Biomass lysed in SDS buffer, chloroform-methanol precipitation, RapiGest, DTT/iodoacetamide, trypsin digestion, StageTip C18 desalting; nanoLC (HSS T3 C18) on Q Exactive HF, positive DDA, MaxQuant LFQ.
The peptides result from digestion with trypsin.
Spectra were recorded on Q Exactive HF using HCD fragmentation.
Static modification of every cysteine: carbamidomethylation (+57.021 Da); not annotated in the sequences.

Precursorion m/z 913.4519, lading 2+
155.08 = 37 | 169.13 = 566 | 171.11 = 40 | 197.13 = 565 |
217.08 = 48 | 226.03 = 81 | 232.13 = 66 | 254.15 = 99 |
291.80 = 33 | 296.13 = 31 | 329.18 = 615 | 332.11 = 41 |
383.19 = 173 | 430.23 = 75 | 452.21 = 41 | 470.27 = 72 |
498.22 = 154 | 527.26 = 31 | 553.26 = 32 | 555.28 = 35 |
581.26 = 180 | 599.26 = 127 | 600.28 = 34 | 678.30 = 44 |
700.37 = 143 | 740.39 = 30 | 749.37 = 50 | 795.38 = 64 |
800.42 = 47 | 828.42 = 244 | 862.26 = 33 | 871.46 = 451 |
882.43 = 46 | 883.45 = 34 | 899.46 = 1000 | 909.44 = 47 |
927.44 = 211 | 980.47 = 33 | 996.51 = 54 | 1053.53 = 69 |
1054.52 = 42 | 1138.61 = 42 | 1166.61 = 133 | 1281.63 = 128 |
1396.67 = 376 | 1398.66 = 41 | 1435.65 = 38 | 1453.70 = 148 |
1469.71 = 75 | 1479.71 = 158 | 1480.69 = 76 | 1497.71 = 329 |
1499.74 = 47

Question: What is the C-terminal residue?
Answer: Glycine, G.

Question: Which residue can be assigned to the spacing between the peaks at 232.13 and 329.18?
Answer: The step is 97.05; proline (P) has residue mass 97.05 and matches it.

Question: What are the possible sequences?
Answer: RLAETEQAPGLDDTPVGG (prob. 0.99)

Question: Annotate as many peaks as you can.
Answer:
int. PG: 155.08
int. PV-28: 169.13
int. GL: 171.11
int. PV: 197.13
int. DT: 217.08
y3: 232.13
int. PVG: 254.15
y4: 329.18
int. DDT: 332.11
int. PGLD: 383.19
y5: 430.23
b4: 470.27
int. PGLDD: 498.22
b10^2: 527.26
int. PGLDDT: 599.26
b6: 700.37
b14^2: 749.37
a7: 800.42
b7: 828.42
a8: 871.46
b8-17: 882.43
b8: 899.46
y10-18: 909.44
y10: 927.44
y11-18: 980.47
b9: 996.51
b10: 1053.53
b11: 1166.61
b12: 1281.63
b13: 1396.67
b14-18: 1479.71
b14-17: 1480.69
b14: 1497.71

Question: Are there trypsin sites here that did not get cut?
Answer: The sequence shows 1: after R1.

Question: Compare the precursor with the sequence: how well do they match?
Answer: theoretical_mz=913.4500; error=+2.1 ppm.

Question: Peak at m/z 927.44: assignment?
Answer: Identity of m/z 927.44: y10 - the last 10 residues (PGLDDTPVGG), charge 1+.